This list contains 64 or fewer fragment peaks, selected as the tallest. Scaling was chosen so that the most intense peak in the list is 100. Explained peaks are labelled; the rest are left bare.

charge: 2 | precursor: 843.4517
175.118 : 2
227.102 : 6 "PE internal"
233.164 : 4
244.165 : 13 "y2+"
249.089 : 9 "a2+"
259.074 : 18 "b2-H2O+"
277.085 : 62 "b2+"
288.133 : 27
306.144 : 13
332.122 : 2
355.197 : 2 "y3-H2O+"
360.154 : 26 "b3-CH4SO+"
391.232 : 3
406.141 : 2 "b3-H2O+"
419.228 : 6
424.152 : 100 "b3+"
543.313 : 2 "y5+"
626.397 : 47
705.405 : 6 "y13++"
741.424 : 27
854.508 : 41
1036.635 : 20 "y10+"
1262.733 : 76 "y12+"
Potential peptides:
#1 M[+15.9949]EFPEPVIALAVEPK | 90%
Modified residues: oxidation on M1
Calculated monoisotopic mass: 1684.8746 Da
Precursor error: +8.4 ppm
Explained intensity: 66%
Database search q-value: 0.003
Order taken from the database: M1-E2, P4-E5, P6-L10, A11-E13, P14-K15

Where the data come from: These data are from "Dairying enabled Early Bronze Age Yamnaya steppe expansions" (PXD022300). Calculus decalcified in EDTA; proteins digested with trypsin by filter-aided sample preparation or SP3; C18 StageTip cleanup; nanoLC-MS/MS on a C18 HSS T3 column, data-dependent HCD on a Q Exactive HF or a Q Exactive. The sample: organism: Homo sapiens; material: dental calculus (ancient). Digestion of the proteins employed trypsin. What were the spectra measured on? Q Exactive HF.